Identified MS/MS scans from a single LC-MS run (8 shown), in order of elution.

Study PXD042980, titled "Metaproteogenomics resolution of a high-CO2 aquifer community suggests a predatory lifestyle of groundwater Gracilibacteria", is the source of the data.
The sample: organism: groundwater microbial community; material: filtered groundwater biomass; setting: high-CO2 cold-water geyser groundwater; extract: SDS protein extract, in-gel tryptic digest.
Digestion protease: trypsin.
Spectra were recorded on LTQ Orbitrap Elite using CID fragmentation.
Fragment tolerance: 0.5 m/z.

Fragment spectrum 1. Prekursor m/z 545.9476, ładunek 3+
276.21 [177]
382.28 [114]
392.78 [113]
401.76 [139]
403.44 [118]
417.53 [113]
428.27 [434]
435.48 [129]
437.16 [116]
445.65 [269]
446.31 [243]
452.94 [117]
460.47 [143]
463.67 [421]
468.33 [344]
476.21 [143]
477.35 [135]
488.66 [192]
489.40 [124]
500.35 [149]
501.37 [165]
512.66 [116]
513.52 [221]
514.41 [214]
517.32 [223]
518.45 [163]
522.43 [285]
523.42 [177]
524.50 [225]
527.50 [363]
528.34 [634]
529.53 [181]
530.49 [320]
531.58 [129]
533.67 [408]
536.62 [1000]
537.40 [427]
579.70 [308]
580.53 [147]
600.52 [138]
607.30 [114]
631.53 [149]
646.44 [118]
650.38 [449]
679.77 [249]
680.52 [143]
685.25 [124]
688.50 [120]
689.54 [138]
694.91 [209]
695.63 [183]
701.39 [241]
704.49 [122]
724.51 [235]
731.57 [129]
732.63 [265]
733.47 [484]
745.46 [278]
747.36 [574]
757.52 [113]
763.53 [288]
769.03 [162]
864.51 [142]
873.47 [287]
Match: VAGSDTGITALQM[Oxidation]DIK
Est. probability: 99%
Could also be: nothing close
Modifications: oxidation on M13 | Error: +1.5 ppm | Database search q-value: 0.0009 | Residues whose order the peaks leave open: G3-I8, D14-K16
Explained peaks:
276.21 [177] unassigned
382.28 [114] unassigned
392.78 [113] unassigned
401.76 [139] b9^2
403.44 [118] unassigned
417.53 [113] unassigned
428.27 [434] b10-H2O^2
435.48 [129] unassigned
437.16 [116] unassigned
445.65 [269] unassigned
446.31 [243] unassigned
452.94 [117] unassigned
460.47 [143] unassigned
463.67 [421] unassigned
468.33 [344] y8^2
476.21 [143] unassigned
477.35 [135] unassigned
488.66 [192] unassigned
489.40 [124] unassigned
500.35 [149] unassigned
501.37 [165] unassigned
512.66 [116] unassigned
513.52 [221] unassigned
514.41 [214] unassigned
517.32 [223] unassigned
518.45 [163] unassigned
522.43 [285] y4
523.42 [177] unassigned
524.50 [225] unassigned
527.50 [363] unassigned
528.34 [634] unassigned
529.53 [181] unassigned
530.49 [320] unassigned
531.58 [129] unassigned
533.67 [408] unassigned
536.62 [1000] unassigned
537.40 [427] unassigned
579.70 [308] unassigned
580.53 [147] unassigned
600.52 [138] unassigned
607.30 [114] unassigned
631.53 [149] b13^2
646.44 [118] unassigned
650.38 [449] y5
679.77 [249] unassigned
680.52 [143] unassigned
685.25 [124] unassigned
688.50 [120] unassigned
689.54 [138] unassigned
694.91 [209] unassigned
695.63 [183] unassigned
701.39 [241] b8
704.49 [122] unassigned
724.51 [235] unassigned
731.57 [129] unassigned
732.63 [265] unassigned
733.47 [484] y14^2
745.46 [278] b15^2 or y6-H2O
747.36 [574] unassigned
757.52 [113] unassigned
763.53 [288] y6
769.03 [162] y15^2
864.51 [142] unassigned
873.47 [287] b10

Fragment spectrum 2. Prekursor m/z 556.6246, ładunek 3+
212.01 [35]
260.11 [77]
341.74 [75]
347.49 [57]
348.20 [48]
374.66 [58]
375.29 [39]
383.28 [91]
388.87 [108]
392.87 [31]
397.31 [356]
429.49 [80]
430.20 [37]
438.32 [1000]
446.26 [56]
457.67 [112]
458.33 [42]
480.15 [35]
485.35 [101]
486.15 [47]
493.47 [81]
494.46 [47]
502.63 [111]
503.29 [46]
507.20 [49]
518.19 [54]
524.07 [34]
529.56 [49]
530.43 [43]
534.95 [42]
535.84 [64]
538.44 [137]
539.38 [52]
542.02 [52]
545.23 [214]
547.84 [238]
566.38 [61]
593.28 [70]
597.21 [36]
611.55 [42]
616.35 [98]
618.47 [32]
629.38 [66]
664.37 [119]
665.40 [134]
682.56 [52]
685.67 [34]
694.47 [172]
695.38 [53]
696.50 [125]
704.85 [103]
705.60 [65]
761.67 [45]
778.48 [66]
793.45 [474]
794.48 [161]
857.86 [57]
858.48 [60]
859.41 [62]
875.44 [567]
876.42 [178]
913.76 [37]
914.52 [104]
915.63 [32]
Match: VPHLAFQPNAM[Oxidation]ADLK
Est. probability: 99%
Could also be: nothing close
Modifications: oxidation on M11 | Error: +1.1 ppm | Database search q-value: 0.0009 | Residues whose order the peaks leave open: V1-F6, L14-K15
Explained peaks:
212.01 [35] unassigned
260.11 [77] unassigned
341.74 [75] unassigned
347.49 [57] unassigned
348.20 [48] unassigned
374.66 [58] unassigned
375.29 [39] y3
383.28 [91] unassigned
388.87 [108] unassigned
392.87 [31] unassigned
397.31 [356] b7^2
429.49 [80] unassigned
430.20 [37] unassigned
438.32 [1000] y8^2
446.26 [56] y4
457.67 [112] unassigned
458.33 [42] unassigned
480.15 [35] unassigned
485.35 [101] unassigned
486.15 [47] unassigned
493.47 [81] unassigned
494.46 [47] unassigned
502.63 [111] y9^2 or b9^2
503.29 [46] unassigned
507.20 [49] unassigned
518.19 [54] unassigned
524.07 [34] unassigned
529.56 [49] unassigned
530.43 [43] unassigned
534.95 [42] unassigned
535.84 [64] unassigned
538.44 [137] b10^2
539.38 [52] unassigned
542.02 [52] unassigned
545.23 [214] unassigned
547.84 [238] unassigned
566.38 [61] unassigned
593.28 [70] y5
597.21 [36] unassigned
611.55 [42] unassigned
616.35 [98] unassigned
618.47 [32] unassigned
629.38 [66] unassigned
664.37 [119] y6
665.40 [134] b6
682.56 [52] unassigned
685.67 [34] unassigned
694.47 [172] unassigned
695.38 [53] unassigned
696.50 [125] unassigned
704.85 [103] b13^2
705.60 [65] unassigned
761.67 [45] unassigned
778.48 [66] y7
793.45 [474] b7
794.48 [161] b7+i
857.86 [57] unassigned
858.48 [60] unassigned
859.41 [62] unassigned
875.44 [567] y8
876.42 [178] y8+i
913.76 [37] unassigned
914.52 [104] unassigned
915.63 [32] unassigned

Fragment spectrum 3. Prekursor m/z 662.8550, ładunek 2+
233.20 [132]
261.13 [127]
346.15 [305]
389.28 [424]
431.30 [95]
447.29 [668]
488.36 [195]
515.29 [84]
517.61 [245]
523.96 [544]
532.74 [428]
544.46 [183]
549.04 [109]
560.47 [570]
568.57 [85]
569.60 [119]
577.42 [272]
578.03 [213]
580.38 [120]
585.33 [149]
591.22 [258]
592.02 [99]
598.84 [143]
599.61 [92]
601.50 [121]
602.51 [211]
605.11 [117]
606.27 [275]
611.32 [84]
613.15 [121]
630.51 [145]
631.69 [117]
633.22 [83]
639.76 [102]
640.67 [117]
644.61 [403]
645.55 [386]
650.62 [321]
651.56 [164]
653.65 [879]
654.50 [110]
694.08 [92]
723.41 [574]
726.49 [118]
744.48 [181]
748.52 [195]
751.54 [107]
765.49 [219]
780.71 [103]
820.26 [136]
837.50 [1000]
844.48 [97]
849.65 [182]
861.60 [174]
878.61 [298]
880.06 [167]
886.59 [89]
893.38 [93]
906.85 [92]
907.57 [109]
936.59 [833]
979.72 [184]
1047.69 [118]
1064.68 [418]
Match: IFQVNYLTGNR
Est. probability: 99%
Could also be: nothing close
Modifications: none | Error: +1.4 ppm | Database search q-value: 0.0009 | Residues whose order the peaks leave open: I1-F2, G9-R11
Explained peaks:
233.20 [132] a2
261.13 [127] b2
346.15 [305] y3
389.28 [424] b3
431.30 [95] unassigned
447.29 [668] y4
488.36 [195] b4
515.29 [84] unassigned
517.61 [245] unassigned
523.96 [544] unassigned
532.74 [428] y9^2
544.46 [183] unassigned
549.04 [109] unassigned
560.47 [570] y5
568.57 [85] unassigned
569.60 [119] unassigned
577.42 [272] unassigned
578.03 [213] unassigned
580.38 [120] unassigned
585.33 [149] unassigned
591.22 [258] unassigned
592.02 [99] unassigned
598.84 [143] unassigned
599.61 [92] unassigned
601.50 [121] unassigned
602.51 [211] b5
605.11 [117] unassigned
606.27 [275] unassigned
611.32 [84] unassigned
613.15 [121] unassigned
630.51 [145] unassigned
631.69 [117] unassigned
633.22 [83] unassigned
639.76 [102] unassigned
640.67 [117] unassigned
644.61 [403] unassigned
645.55 [386] unassigned
650.62 [321] unassigned
651.56 [164] unassigned
653.65 [879] prec-H2O^2
654.50 [110] unassigned
694.08 [92] unassigned
723.41 [574] y6
726.49 [118] unassigned
744.48 [181] unassigned
748.52 [195] b6-NH3
751.54 [107] unassigned
765.49 [219] b6
780.71 [103] unassigned
820.26 [136] unassigned
837.50 [1000] y7
844.48 [97] unassigned
849.65 [182] unassigned
861.60 [174] b7-NH3
878.61 [298] b7
880.06 [167] unassigned
886.59 [89] unassigned
893.38 [93] unassigned
906.85 [92] unassigned
907.57 [109] unassigned
936.59 [833] y8
979.72 [184] b8
1047.69 [118] unassigned
1064.68 [418] y9

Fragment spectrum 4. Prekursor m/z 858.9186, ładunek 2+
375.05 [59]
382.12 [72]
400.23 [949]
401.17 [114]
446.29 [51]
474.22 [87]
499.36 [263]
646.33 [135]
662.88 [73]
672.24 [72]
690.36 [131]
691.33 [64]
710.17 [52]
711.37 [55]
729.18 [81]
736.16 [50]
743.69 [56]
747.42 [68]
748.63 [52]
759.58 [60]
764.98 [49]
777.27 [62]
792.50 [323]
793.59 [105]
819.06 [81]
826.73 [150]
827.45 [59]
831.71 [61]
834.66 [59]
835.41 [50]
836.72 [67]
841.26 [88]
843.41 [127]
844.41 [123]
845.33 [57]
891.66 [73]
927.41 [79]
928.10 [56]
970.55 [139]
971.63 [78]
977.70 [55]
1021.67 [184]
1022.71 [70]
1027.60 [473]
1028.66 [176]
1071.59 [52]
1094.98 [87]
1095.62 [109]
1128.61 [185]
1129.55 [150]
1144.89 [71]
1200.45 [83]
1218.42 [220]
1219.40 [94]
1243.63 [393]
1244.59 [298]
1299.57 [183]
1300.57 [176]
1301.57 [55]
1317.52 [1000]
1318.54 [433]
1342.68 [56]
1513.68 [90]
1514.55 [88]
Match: GMDAVDTGNPLM[Oxidation]VPVGK
Est. probability: 99%
Could also be: nothing close
Modifications: oxidation on M12 | Error: +0.2 ppm | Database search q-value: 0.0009 | Residues whose order the peaks leave open: G1-M2, D3-A4, N9-P10, P14-V15, G16-K17
Explained peaks:
375.05 [59] b4
382.12 [72] unassigned
400.23 [949] y4
401.17 [114] y4+i
446.29 [51] a5
474.22 [87] b5
499.36 [263] y5
646.33 [135] y6
662.88 [73] y13-H2O^2
672.24 [72] b7-H2O
690.36 [131] b7
691.33 [64] b7+i
710.17 [52] unassigned
711.37 [55] unassigned
729.18 [81] unassigned
736.16 [50] unassigned
743.69 [56] unassigned
747.42 [68] b8
748.63 [52] unassigned
759.58 [60] y7
764.98 [49] y15^2
777.27 [62] unassigned
792.50 [323] unassigned
793.59 [105] unassigned
819.06 [81] unassigned
826.73 [150] unassigned
827.45 [59] unassigned
831.71 [61] unassigned
834.66 [59] unassigned
835.41 [50] unassigned
836.72 [67] unassigned
841.26 [88] unassigned
843.41 [127] b9-H2O
844.41 [123] unassigned
845.33 [57] unassigned
891.66 [73] unassigned
927.41 [79] unassigned
928.10 [56] unassigned
970.55 [139] y9
971.63 [78] y9+i
977.70 [55] unassigned
1021.67 [184] unassigned
1022.71 [70] unassigned
1027.60 [473] y10
1028.66 [176] y10+i
1071.59 [52] b11
1094.98 [87] unassigned
1095.62 [109] unassigned
1128.61 [185] y11
1129.55 [150] y11+i
1144.89 [71] unassigned
1200.45 [83] b12-H2O
1218.42 [220] b12
1219.40 [94] b12+i
1243.63 [393] y12
1244.59 [298] y12+i
1299.57 [183] b13-H2O
1300.57 [176] unassigned
1301.57 [55] unassigned
1317.52 [1000] b13
1318.54 [433] b13+i
1342.68 [56] y13
1513.68 [90] b15
1514.55 [88] b15+i

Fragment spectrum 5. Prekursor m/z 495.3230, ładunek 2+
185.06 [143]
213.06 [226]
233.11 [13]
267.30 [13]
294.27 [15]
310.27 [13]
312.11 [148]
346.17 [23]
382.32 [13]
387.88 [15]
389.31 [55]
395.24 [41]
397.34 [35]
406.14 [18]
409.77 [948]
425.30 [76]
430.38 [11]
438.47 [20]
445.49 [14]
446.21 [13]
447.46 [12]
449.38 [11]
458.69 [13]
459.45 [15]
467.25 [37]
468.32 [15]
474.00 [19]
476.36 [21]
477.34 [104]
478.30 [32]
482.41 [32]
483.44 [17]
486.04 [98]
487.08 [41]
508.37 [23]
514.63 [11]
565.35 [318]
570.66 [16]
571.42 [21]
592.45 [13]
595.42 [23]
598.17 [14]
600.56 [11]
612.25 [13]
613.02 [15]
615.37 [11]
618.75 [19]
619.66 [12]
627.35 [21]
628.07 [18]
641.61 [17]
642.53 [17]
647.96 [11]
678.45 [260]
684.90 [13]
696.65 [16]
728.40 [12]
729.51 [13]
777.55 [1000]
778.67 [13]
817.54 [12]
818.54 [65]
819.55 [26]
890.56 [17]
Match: VIVLGLTFK
Est. probability: 98%
Could also be: nothing close
Modifications: none | Error: -0.7 ppm | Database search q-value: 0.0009 | Residues whose order the peaks leave open: V1-I2, T7-K9
Explained peaks:
185.06 [143] a2
213.06 [226] b2
233.11 [13] unassigned
267.30 [13] unassigned
294.27 [15] unassigned
310.27 [13] unassigned
312.11 [148] b3
346.17 [23] unassigned
382.32 [13] unassigned
387.88 [15] unassigned
389.31 [55] y7^2
395.24 [41] y3
397.34 [35] a4
406.14 [18] unassigned
409.77 [948] unassigned
425.30 [76] b4
430.38 [11] unassigned
438.47 [20] unassigned
445.49 [14] unassigned
446.21 [13] unassigned
447.46 [12] unassigned
449.38 [11] unassigned
458.69 [13] unassigned
459.45 [15] unassigned
467.25 [37] unassigned
468.32 [15] unassigned
474.00 [19] unassigned
476.36 [21] unassigned
477.34 [104] unassigned
478.30 [32] unassigned
482.41 [32] b5
483.44 [17] unassigned
486.04 [98] prec-H2O^2
487.08 [41] unassigned
508.37 [23] y4
514.63 [11] unassigned
565.35 [318] y5
570.66 [16] unassigned
571.42 [21] unassigned
592.45 [13] unassigned
595.42 [23] b6
598.17 [14] unassigned
600.56 [11] unassigned
612.25 [13] unassigned
613.02 [15] unassigned
615.37 [11] unassigned
618.75 [19] unassigned
619.66 [12] unassigned
627.35 [21] unassigned
628.07 [18] unassigned
641.61 [17] unassigned
642.53 [17] unassigned
647.96 [11] unassigned
678.45 [260] y6
684.90 [13] unassigned
696.65 [16] unassigned
728.40 [12] unassigned
729.51 [13] unassigned
777.55 [1000] y7
778.67 [13] y7+i
817.54 [12] unassigned
818.54 [65] unassigned
819.55 [26] unassigned
890.56 [17] unassigned

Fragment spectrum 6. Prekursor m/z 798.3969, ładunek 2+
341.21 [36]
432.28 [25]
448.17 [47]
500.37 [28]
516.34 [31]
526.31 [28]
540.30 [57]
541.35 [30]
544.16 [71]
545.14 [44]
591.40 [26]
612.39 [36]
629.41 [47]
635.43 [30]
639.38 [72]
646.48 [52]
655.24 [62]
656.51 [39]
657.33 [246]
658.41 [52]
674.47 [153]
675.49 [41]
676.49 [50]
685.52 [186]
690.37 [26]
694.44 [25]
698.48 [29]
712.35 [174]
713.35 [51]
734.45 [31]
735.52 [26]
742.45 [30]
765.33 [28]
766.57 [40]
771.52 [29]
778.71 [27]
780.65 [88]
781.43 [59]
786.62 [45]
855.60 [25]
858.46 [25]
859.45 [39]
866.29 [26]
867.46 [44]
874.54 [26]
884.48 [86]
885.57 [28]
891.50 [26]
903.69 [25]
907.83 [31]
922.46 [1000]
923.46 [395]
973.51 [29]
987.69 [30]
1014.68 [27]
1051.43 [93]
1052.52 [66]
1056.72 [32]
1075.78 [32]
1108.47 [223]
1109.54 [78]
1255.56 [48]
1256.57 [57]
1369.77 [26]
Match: LLNFGEPLGDFM[Oxidation]AR
Est. probability: 99%
Could also be: nothing close
Modifications: oxidation on M12 | Error: -1.3 ppm | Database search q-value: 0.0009 | Residues whose order the peaks leave open: F11-R14
Explained peaks:
341.21 [36] b3
432.28 [25] unassigned
448.17 [47] unassigned
500.37 [28] unassigned
516.34 [31] unassigned
526.31 [28] y9^2
540.30 [57] y4
541.35 [30] unassigned
544.16 [71] unassigned
545.14 [44] unassigned
591.40 [26] unassigned
612.39 [36] unassigned
629.41 [47] unassigned
635.43 [30] unassigned
639.38 [72] unassigned
646.48 [52] unassigned
655.24 [62] y5
656.51 [39] unassigned
657.33 [246] b6-NH3
658.41 [52] b6-NH3+i
674.47 [153] b6
675.49 [41] b6+i
676.49 [50] unassigned
685.52 [186] y12^2
690.37 [26] unassigned
694.44 [25] unassigned
698.48 [29] unassigned
712.35 [174] y6
713.35 [51] y6+i
734.45 [31] unassigned
735.52 [26] unassigned
742.45 [30] unassigned
765.33 [28] unassigned
766.57 [40] unassigned
771.52 [29] b7
778.71 [27] unassigned
780.65 [88] unassigned
781.43 [59] unassigned
786.62 [45] unassigned
855.60 [25] unassigned
858.46 [25] unassigned
859.45 [39] unassigned
866.29 [26] unassigned
867.46 [44] b8-NH3
874.54 [26] unassigned
884.48 [86] b8
885.57 [28] b8+i
891.50 [26] unassigned
903.69 [25] unassigned
907.83 [31] unassigned
922.46 [1000] y8
923.46 [395] y8+i
973.51 [29] unassigned
987.69 [30] unassigned
1014.68 [27] unassigned
1051.43 [93] y9
1052.52 [66] y9+i
1056.72 [32] unassigned
1075.78 [32] unassigned
1108.47 [223] y10
1109.54 [78] y10+i
1255.56 [48] y11
1256.57 [57] unassigned
1369.77 [26] unassigned

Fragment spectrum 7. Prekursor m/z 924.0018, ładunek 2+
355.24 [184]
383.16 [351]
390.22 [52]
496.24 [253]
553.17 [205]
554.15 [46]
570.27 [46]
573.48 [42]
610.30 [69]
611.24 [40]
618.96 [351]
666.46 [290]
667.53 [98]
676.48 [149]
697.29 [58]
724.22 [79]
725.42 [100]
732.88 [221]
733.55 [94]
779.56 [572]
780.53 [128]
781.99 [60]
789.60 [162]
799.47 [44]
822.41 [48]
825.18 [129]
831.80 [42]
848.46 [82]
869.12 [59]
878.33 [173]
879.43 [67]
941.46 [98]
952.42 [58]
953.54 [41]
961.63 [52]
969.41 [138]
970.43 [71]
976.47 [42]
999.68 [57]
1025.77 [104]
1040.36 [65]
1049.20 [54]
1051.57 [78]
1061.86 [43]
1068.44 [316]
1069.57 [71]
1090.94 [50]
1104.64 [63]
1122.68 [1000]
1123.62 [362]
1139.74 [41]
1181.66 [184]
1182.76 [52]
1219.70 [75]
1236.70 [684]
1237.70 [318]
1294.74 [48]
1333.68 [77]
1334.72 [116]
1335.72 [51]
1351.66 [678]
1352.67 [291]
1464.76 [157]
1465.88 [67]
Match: [Gln->pyro-Glu]-QSALLDNPFVLLYDKK
Est. probability: 99%
Could also be: nothing close
Modifications: cyclisation to pyroglutamate on the N-terminus | Error: +0.8 ppm | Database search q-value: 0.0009 | Residues whose order the peaks leave open: Q1-S2, D14-K16
Explained peaks:
355.24 [184] a4
383.16 [351] b4
390.22 [52] y3
496.24 [253] b5
553.17 [205] y4
554.15 [46] y4+i
570.27 [46] unassigned
573.48 [42] unassigned
610.30 [69] unassigned
611.24 [40] unassigned
618.96 [351] y10^2
666.46 [290] y5
667.53 [98] y5+i
676.48 [149] y11^2
697.29 [58] a7
724.22 [79] unassigned
725.42 [100] b7
732.88 [221] y12^2
733.55 [94] unassigned
779.56 [572] y6
780.53 [128] y6+i
781.99 [60] unassigned
789.60 [162] y13^2
799.47 [44] unassigned
822.41 [48] b8
825.18 [129] y14^2
831.80 [42] unassigned
848.46 [82] unassigned
869.12 [59] unassigned
878.33 [173] y7
879.43 [67] y7+i
941.46 [98] a9
952.42 [58] b9-NH3
953.54 [41] b9-NH3+i
961.63 [52] unassigned
969.41 [138] b9
970.43 [71] b9+i
976.47 [42] unassigned
999.68 [57] unassigned
1025.77 [104] y8
1040.36 [65] unassigned
1049.20 [54] unassigned
1051.57 [78] b10-NH3
1061.86 [43] unassigned
1068.44 [316] b10
1069.57 [71] b10+i
1090.94 [50] unassigned
1104.64 [63] y9-H2O
1122.68 [1000] y9
1123.62 [362] y9+i
1139.74 [41] unassigned
1181.66 [184] b11
1182.76 [52] b11+i
1219.70 [75] y10-NH3
1236.70 [684] y10
1237.70 [318] y10+i
1294.74 [48] b12
1333.68 [77] y11-H2O
1334.72 [116] y11-NH3
1335.72 [51] y11-NH3+i
1351.66 [678] y11
1352.67 [291] y11+i
1464.76 [157] y12
1465.88 [67] y12+i

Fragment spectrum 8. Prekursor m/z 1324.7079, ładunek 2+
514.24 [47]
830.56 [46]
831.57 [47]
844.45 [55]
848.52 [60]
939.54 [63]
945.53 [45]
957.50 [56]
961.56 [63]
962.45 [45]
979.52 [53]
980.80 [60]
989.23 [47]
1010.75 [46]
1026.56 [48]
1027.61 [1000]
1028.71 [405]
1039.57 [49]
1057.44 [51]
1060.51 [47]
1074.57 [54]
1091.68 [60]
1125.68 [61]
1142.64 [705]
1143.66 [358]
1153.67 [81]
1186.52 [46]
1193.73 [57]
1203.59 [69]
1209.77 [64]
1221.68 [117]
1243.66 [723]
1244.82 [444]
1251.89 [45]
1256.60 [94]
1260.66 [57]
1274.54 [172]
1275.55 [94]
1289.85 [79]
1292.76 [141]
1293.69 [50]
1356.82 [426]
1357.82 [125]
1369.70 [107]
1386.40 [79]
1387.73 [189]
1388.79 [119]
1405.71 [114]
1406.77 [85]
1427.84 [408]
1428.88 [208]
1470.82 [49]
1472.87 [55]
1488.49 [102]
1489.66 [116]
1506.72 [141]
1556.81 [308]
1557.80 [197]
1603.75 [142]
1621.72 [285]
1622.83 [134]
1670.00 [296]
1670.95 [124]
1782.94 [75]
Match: SFTISSNEILEALTDPLNSIVSAVK
Est. probability: 90%
Could also be: nothing close
Modifications: none | Error: +2.1 ppm | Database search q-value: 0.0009 | Residues whose order the peaks leave open: S1-E8, P16-K25
Explained peaks:
514.24 [47] unassigned
830.56 [46] unassigned
831.57 [47] unassigned
844.45 [55] unassigned
848.52 [60] b8-H2O
939.54 [63] unassigned
945.53 [45] unassigned
957.50 [56] unassigned
961.56 [63] b9-H2O
962.45 [45] unassigned
979.52 [53] b9
980.80 [60] unassigned
989.23 [47] unassigned
1010.75 [46] unassigned
1026.56 [48] unassigned
1027.61 [1000] y10
1028.71 [405] y10+i
1039.57 [49] unassigned
1057.44 [51] unassigned
1060.51 [47] unassigned
1074.57 [54] b10-H2O
1091.68 [60] y21-H2O^2
1125.68 [61] y11-NH3
1142.64 [705] y11
1143.66 [358] y11+i
1153.67 [81] unassigned
1186.52 [46] unassigned
1193.73 [57] a11
1203.59 [69] b11-H2O
1209.77 [64] unassigned
1221.68 [117] b11
1243.66 [723] y12
1244.82 [444] y12+i
1251.89 [45] unassigned
1256.60 [94] unassigned
1260.66 [57] unassigned
1274.54 [172] b12-H2O
1275.55 [94] b12-H2O+i
1289.85 [79] unassigned
1292.76 [141] b12
1293.69 [50] b12+i
1356.82 [426] y13
1357.82 [125] y13+i
1369.70 [107] unassigned
1386.40 [79] unassigned
1387.73 [189] b13-H2O
1388.79 [119] b13-H2O+i
1405.71 [114] b13
1406.77 [85] b13+i
1427.84 [408] y14
1428.88 [208] y14+i
1470.82 [49] unassigned
1472.87 [55] unassigned
1488.49 [102] unassigned
1489.66 [116] b14-NH3
1506.72 [141] b14
1556.81 [308] y15
1557.80 [197] y15+i
1603.75 [142] b15-H2O
1621.72 [285] b15
1622.83 [134] b15+i
1670.00 [296] y16
1670.95 [124] y16+i
1782.94 [75] y17